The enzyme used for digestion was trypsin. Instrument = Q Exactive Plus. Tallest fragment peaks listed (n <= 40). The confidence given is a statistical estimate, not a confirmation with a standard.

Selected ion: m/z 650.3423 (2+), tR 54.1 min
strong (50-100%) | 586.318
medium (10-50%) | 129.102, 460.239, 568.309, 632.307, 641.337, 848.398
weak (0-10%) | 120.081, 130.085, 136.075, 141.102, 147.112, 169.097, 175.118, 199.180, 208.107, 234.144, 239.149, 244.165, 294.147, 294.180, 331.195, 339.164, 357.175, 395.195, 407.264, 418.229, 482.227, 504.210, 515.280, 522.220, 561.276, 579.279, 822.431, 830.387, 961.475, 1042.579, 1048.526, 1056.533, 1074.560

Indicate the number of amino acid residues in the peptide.
12 amino acid residues.

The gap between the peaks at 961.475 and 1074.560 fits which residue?
They sit 113.085 apart, and that matches leucine or isoleucine (L/I) (residue mass 113.084).

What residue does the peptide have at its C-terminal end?
It is lysine (K).

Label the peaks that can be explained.
147.112: y1 +K | 234.144: y2 +S | 460.239: y4 +PE | 848.398: y8 | 961.475: y9 +I | 1074.560: y10 +L | 586.318: y11^2 +P | 129.102: y1-H2O | 130.085: y1-NH3 | 830.387: y8-H2O | 208.107: b2-H2O | 822.431: b8-H2O | 1048.526: b10-H2O | 641.337: parent-H2O^2

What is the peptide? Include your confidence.
QPLIGTETPESK
Assignment confidence: 99%
Not ruled out: none close

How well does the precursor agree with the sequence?
Theory gives m/z 650.3432; the error is then -1.3 ppm.

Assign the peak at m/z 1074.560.
The identity of the m/z 1074.560 peak is y10: the last 10 residues (LIGTETPESK), charge 1+.

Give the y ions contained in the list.
y1, y2, y4, y8, y9, y10 and y11.

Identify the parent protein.
Battenin (Cln3, Q61124), residues 251 to 262.